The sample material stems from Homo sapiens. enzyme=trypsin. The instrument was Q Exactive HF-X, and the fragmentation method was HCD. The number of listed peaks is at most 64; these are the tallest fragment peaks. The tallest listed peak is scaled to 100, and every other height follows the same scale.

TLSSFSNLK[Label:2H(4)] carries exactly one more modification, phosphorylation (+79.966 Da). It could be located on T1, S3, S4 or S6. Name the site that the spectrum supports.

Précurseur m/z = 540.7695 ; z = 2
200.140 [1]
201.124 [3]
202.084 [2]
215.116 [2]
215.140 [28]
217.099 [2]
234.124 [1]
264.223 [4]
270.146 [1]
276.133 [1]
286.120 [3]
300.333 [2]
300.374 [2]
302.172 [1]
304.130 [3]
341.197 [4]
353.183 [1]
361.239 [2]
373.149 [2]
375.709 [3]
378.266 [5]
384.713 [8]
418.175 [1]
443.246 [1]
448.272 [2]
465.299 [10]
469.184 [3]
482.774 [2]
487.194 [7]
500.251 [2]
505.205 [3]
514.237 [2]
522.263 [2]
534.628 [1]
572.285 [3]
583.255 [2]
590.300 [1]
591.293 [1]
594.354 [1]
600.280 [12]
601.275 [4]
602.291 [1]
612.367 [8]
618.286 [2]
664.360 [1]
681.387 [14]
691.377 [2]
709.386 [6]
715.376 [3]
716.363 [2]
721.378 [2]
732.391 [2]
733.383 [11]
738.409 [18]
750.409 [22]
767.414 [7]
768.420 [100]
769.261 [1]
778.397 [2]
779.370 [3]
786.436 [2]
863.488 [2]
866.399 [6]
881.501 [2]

The modification must be on S4, not on S3, to fit b3 at 302.172 and y6 at 779.370. It is S4, and not S6, that fits y4 at 465.299 and y5 at 612.367. Placement on S4 fits b2 at 215.140, y6 at 779.370 and y7 at 866.399; placement on T1 does not. Localized to S4: TLSS[Phospho]FSNLK[Label:2H(4)].

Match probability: 0.99
Fragment assignments: internal-LS = 201.12, internal-SN = 202.08, b2 = 215.14, y2 = 264.22, b3 = 302.17, y6-H3PO4^2+ = 341.20, y3-NH3 = 361.24, y3 = 378.27, y7-H3PO4^2+ = 384.71, y4-NH3 = 448.27, y4 = 465.30, y5-H2O = 594.35, y5 = 612.37, y6-H3PO4 = 681.39, y7-H3PO4 = 768.42, y6 = 779.37, y7 = 866.40, y8-H3PO4 = 881.50